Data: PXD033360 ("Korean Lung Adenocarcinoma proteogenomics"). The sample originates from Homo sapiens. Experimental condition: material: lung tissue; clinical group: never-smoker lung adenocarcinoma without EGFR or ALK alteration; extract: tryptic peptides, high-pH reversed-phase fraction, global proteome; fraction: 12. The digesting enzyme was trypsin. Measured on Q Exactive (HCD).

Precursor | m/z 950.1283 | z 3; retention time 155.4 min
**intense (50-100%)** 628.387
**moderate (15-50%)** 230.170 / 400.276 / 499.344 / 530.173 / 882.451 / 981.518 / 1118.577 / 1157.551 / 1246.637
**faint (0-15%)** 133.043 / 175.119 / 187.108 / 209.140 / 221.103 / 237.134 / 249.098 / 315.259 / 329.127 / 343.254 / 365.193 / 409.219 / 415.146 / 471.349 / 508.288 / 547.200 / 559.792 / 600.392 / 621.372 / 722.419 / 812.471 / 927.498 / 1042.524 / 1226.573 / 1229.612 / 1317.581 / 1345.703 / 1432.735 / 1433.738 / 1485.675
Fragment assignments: 175.119 y1 +R, 409.219 y3 +SF, 508.288 y4 +V, 621.372 y5 +I, 722.419 y6 +T, 882.451 y7 +C(cam), 981.518 y8 +V, 1118.577 y9 +H, 559.792 y9^2, 1246.637 y10 +Q, 1345.703 y11 +V, 1432.735 y12 +S, 343.254 b1 +(tmt)-L, 400.276 b2 +G, 499.344 b3 +V, 628.387 b4 +E, 812.471 b6 +PS, 927.498 b7 +D, 1042.524 b8 +D, 1157.551 b9 +D, 1317.581 b10 +C(cam), 1229.612 y10-NH3, 1485.675 b12-H2O, 315.259 a1, 471.349 a3, 600.392 a4, 187.108 int VS, 209.140 int HV-CO, 237.134 int HV, 365.193 int VQH, 415.146 int PSDD, 530.173 int PSDDD, 133.043 imm. C(cam), 230.170 cleaved tag, 1433.738 y12 isotope
Top hit: (tmt)-LGVEPSDDDC(cam)VSVQHVC(cam)TIVSFR, 99%
Error: -3.6 ppm
Share of listed intensity explained: 94%
Bond coverage: 20 of 22
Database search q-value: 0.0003
Taxon: Homo sapiens
Observed mass: 2847.363 Da
Residues the ladder does not order: P5-S6, S21-F22